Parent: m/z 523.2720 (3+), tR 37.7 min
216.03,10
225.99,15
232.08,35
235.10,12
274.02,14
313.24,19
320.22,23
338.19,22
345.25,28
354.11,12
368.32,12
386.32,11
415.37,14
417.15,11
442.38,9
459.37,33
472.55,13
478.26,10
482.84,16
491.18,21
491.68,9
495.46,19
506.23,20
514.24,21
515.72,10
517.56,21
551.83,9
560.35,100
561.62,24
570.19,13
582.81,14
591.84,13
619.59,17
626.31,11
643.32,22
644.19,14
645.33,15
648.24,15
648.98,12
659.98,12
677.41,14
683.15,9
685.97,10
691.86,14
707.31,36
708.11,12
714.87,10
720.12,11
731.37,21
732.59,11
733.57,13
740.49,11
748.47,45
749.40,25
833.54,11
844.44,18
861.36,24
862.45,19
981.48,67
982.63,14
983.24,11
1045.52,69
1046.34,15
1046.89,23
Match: ANSLHPGAIM[Oxidation]TNLGR, probability 0.99
Mods: oxidation on M10
Formula: C65H110N22O21S
Share of listed intensity explained: 41%
Precursor neutral mass: 1566.794 Da
Peptide ends: one end was not made by the enzyme
Ions assigned:
216.03,10 = n/a
225.99,15 = n/a
232.08,35 = y2
235.10,12 = n/a
274.02,14 = n/a
313.24,19 = n/a
320.22,23 = n/a
338.19,22 = n/a
345.25,28 = y3
354.11,12 = n/a
368.32,12 = n/a
386.32,11 = b4
415.37,14 = n/a
417.15,11 = n/a
442.38,9 = n/a
459.37,33 = y4
472.55,13 = n/a
478.26,10 = n/a
482.84,16 = n/a
491.18,21 = n/a
491.68,9 = n/a
495.46,19 = n/a
506.23,20 = b5-NH3
514.24,21 = n/a
515.72,10 = n/a
517.56,21 = parent-H2O 3+
551.83,9 = n/a
560.35,100 = y5
561.62,24 = n/a
570.19,13 = n/a
582.81,14 = n/a
591.84,13 = y11 2+
619.59,17 = n/a
626.31,11 = n/a
643.32,22 = n/a
644.19,14 = n/a
645.33,15 = n/a
648.24,15 = n/a
648.98,12 = n/a
659.98,12 = n/a
677.41,14 = b7
683.15,9 = n/a
685.97,10 = n/a
691.86,14 = y13 2+
707.31,36 = y6
708.11,12 = y6 isotope
714.87,10 = n/a
720.12,11 = n/a
731.37,21 = n/a
732.59,11 = n/a
733.57,13 = n/a
740.49,11 = n/a
748.47,45 = b8
749.40,25 = b8 isotope
833.54,11 = n/a
844.44,18 = n/a
861.36,24 = b9
862.45,19 = n/a
981.48,67 = n/a
982.63,14 = n/a
983.24,11 = n/a
1045.52,69 = y10
1046.34,15 = y10 isotope
1046.89,23 = n/a

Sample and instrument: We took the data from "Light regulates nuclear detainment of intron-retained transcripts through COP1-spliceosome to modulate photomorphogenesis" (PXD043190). The sample was prepared from Arabidopsis thaliana. Experimental condition: genotype: DCS6 overexpression (YFP tag); treatment: immunoprecipitation bait DCS6 (YFP tag). The peptides result from digestion with trypsin. Fragmentation by HCD; spectra measured on Orbitrap Fusion. Fragments were measured at unit resolution, so match them within 0.5 m/z.